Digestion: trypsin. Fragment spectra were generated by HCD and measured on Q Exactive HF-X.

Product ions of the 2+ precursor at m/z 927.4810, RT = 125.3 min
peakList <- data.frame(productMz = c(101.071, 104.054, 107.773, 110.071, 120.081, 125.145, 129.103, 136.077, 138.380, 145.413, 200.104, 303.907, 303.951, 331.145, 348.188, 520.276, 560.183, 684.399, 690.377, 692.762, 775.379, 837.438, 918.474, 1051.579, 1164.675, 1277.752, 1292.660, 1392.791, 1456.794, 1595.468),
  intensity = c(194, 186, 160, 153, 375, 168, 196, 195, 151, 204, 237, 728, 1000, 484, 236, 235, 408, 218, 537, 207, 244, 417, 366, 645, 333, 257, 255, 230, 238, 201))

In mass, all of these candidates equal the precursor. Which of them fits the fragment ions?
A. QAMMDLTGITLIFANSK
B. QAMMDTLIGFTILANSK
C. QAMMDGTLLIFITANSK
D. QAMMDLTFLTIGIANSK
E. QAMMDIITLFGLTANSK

The answer is E, QAMMDIITLFGLTANSK.

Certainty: 99%
Fragment assignments:
mz,ion
101.071,a1+
104.054,imm M
120.081,imm F
129.103,y1-H2O+
200.104,b2+
331.145,b3+
348.188,y3+
520.276,y5+
560.183,b5-NH3+
690.377,y7+
837.438,y8+
918.474,precursor-H2O++
1051.579,y10+
1164.675,y11+
1277.752,y12+
1392.791,y13+